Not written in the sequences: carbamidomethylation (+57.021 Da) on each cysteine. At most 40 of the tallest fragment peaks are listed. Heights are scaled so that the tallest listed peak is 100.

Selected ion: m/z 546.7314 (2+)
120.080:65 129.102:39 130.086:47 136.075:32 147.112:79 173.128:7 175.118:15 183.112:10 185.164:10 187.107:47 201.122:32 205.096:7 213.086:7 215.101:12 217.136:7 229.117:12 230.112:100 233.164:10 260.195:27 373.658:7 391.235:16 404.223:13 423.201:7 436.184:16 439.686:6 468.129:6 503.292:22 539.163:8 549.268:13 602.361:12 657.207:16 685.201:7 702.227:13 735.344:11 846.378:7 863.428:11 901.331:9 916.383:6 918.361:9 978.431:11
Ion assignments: y1 = 147.112 | a2 = 187.107 | y1-17 = 130.086 | y1-18 = 129.102 | immonium Y = 136.075 | y2 = 260.195 | y3 = 391.235 | b6 = 702.227 | b2 = 215.101 | b5 = 539.163 | b6-17 = 685.201 | y7^2 = 439.686 | b4 = 468.129
Proposed peptide: DVDNAYMIK plus an aluminium ion in place of three protons (+23.958 Da), site not determined
Conf.: 90%
Taxon: Homo sapiens; Measured neutral mass: 1091.448 Da

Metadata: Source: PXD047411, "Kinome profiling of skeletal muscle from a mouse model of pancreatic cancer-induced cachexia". organism=Mus musculus. Conditions of this sample: strain: C57BL/6J; material: quadriceps muscle; extract: multiplexed kinase inhibitor bead enrichment. The proteins underwent trypsin digestion. Fragmentation: HCD; instrument: Q Exactive HF.